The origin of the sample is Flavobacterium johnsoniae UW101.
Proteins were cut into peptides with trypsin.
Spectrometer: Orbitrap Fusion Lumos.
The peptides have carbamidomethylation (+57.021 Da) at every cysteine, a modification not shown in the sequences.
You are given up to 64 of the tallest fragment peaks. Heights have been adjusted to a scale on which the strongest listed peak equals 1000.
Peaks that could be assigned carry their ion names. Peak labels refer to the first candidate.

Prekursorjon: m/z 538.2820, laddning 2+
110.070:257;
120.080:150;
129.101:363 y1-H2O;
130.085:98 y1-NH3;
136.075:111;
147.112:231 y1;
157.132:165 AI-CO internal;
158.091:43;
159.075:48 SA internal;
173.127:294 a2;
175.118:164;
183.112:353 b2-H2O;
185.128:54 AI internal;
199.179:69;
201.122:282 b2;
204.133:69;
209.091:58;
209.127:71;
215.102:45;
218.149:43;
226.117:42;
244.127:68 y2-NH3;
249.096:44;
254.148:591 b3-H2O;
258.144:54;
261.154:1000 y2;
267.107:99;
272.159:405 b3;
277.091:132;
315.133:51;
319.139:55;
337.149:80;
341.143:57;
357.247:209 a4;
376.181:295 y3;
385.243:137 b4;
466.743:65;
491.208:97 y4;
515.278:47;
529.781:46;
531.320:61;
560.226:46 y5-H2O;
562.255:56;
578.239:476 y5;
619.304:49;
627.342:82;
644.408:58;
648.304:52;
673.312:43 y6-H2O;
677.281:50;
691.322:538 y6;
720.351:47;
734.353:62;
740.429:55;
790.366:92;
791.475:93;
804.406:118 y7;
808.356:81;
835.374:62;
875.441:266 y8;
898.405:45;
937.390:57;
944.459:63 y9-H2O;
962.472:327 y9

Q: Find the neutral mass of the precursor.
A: Taking the proton mass 1.00728 off the m/z and then multiplying by 2 gives 1074.549 Da.

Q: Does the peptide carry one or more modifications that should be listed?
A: Yes, modified as follows: deamidation on N8.

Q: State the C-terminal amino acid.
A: K (lysine).

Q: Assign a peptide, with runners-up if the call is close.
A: ISAIISDN(deam)NK
Reliability: 0.95

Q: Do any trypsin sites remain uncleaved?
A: The peptide contains none.

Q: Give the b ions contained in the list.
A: b2, b3 and b4.

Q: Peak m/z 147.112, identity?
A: At m/z 147.112 the ion is y1, which denotes the last residue (K), charge 1+.